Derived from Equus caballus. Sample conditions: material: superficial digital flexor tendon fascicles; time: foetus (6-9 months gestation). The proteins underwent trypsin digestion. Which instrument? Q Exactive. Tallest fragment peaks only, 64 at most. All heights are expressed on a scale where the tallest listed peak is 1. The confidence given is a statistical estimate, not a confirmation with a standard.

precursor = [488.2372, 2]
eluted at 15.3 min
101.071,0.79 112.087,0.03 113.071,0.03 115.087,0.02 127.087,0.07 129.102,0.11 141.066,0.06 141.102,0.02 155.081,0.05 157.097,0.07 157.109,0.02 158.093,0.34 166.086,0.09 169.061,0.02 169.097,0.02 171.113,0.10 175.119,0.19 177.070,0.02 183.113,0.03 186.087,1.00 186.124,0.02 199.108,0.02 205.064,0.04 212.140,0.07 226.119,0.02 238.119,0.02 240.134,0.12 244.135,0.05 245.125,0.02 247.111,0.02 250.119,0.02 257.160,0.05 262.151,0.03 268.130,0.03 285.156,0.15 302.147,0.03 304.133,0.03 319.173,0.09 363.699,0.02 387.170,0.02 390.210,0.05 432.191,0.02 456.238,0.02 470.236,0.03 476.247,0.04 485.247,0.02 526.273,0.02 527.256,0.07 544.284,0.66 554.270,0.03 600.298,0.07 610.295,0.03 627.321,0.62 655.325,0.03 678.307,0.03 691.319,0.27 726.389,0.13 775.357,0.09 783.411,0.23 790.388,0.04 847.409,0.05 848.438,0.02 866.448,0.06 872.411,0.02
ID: (cam)-AGVM(ox)GPAGSR, probability 90%
Formula: C38H66N14O14S
Calculated mass: 974.4604 Da
Precursor error: -0.5 ppm
Species: Equus caballus
Neutral mass: 974.460 Da
Peaks accounted for:
b2 186.087
a1 101.071
y6 544.284
y7-CH4SO 627.321
a2 158.093
y7 691.319
y9-CH4SO 783.411
y1 175.119
b3 285.156
y8-CH4SO 726.389
internal GV-CO 129.102
y3 319.173
internal GV 157.097
internal GP-CO 127.087
y6-NH3 527.256
y5^2 244.135
y9 847.409
y4 390.210
internal GP 155.081
a3 257.160
internal M(ox)G 205.064
y8 790.388
y5-NH3 470.236
y2 262.151
immonium R-NH3 112.087
y3-NH3 302.147
internal GVM(ox) 304.133
prec-CH4SO^2 456.238
y2-NH3 245.125
y6-H2O 526.273
internal VM(ox) 247.111
internal PA-CO 141.102
internal GPA 226.119
y1-H2O 157.109
internal M(ox)G-CO 177.070
internal PA 169.097
b4 432.191